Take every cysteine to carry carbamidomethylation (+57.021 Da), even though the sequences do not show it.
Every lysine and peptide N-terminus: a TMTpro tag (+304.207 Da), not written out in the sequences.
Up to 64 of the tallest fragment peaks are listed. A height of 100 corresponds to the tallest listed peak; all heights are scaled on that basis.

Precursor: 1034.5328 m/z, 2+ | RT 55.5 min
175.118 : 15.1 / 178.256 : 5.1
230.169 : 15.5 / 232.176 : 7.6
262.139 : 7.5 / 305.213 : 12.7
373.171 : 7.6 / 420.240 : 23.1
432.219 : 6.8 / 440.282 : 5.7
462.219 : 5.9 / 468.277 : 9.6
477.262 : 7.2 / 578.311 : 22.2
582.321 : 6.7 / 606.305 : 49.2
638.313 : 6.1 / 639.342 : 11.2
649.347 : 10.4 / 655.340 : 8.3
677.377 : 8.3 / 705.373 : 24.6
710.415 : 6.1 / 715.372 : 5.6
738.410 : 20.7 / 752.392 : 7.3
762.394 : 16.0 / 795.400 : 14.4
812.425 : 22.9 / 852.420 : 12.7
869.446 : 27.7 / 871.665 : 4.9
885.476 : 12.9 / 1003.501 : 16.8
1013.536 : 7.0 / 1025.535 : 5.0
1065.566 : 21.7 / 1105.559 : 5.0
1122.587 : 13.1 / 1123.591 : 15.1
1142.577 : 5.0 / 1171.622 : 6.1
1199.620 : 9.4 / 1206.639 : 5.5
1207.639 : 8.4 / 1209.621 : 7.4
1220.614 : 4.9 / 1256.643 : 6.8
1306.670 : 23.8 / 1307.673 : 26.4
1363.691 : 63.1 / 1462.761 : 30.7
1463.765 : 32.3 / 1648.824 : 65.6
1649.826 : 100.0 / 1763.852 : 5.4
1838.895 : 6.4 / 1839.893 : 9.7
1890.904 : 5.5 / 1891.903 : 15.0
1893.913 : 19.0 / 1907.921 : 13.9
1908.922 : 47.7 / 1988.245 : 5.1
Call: DGEVGPSGPVGPP[Oxidation]GLAGER 70%
Peak assignments:
- 175.118: y(1)
- 305.213: tag ion
- 420.240: b(1)
- 432.219: y(4)
- 477.262: b(2)
- 578.311: a(3)
- 606.305: b(3)
- 677.377: a(4)
- 705.373: b(4)
- 715.372: y(7)
- 762.394: b(5)
- 795.400: y(8)-NH3
- 812.425: y(8)
- 852.420: y(9)-NH3
- 869.446: y(9)
- 1003.501: b(8)
- 1025.535: prec-H2O 2+
- 1065.566: y(11)
- 1105.559: y(12)-NH3
- 1122.587: y(12)
- 1123.591: y(12) M+1
- 1171.622: a(10)
- 1199.620: b(10)
- 1209.621: y(13)
- 1256.643: b(11)
- 1306.670: y(14)
- 1307.673: y(14) M+1
- 1363.691: y(15)
- 1462.761: y(16)
- 1463.765: y(16) M+1
- 1648.824: y(18)
- 1649.826: y(18) M+1

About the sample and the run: The sample was sourced from Homo sapiens. The study asks whether the natural product sanglifehrin A, which targets the collagen chaperone cyclophilin B, reduces collagen secretion by activated myofibroblasts. The secreted proteins of TGF-beta1-stimulated IMR-90 lung fibroblasts, with and without sanglifehrin A, were profiled by TMT-labelled quantitative proteomics. Each run holds a fraction of one multiplexed pool. Recorded for this sample: strain: IMR-90; material: lung fibroblast culture supernatant (secretome); method: TMT multiplexed, Orbitrap Fusion Lumos; extract: tryptic peptides. enzyme=trypsin.